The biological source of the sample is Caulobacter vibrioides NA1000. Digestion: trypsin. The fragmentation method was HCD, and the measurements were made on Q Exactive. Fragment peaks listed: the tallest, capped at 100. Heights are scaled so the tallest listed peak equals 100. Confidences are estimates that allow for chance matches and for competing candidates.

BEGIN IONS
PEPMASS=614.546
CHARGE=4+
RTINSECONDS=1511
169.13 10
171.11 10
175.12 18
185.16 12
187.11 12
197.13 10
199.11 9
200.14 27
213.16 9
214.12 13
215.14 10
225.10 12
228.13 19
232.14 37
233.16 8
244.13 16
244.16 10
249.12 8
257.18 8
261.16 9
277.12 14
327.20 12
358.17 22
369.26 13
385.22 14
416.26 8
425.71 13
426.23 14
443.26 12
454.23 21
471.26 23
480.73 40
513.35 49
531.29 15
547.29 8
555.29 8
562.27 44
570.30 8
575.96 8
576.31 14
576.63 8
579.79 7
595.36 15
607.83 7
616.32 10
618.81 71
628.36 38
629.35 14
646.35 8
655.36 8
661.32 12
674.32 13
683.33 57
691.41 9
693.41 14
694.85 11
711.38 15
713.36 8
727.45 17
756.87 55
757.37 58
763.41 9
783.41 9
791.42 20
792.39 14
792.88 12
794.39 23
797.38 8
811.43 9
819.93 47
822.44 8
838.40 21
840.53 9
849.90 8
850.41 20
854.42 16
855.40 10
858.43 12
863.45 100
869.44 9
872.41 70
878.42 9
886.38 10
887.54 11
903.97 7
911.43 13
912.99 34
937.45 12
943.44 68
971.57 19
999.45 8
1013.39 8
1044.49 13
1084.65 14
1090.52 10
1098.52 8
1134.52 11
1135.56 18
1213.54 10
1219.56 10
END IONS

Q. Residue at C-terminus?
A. Arginine [R].

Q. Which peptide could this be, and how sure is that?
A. RLVSGDEDAFELYPSWSRDGR
Chance of being right: 0.99

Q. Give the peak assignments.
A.
y1	175.12
y2	232.14
internal-VSG	244.13
b3	369.26
y8(2+)	480.73
y9(2+)	562.27
y10(2+)	618.81
y11-18(2+)	674.32
y11(2+)	683.33
y12(2+)	756.87
y12(2+) iso1	757.37
y14(2+)	849.90
b8	872.41
b9	943.44
b10	1090.52
b11	1219.56

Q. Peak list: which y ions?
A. y1, y2, y8, y9, y10, y11, y12 and y14.

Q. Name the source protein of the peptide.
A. TolB protein (CCNA_00115, A0A0H3C2S9), residues 414 to 434.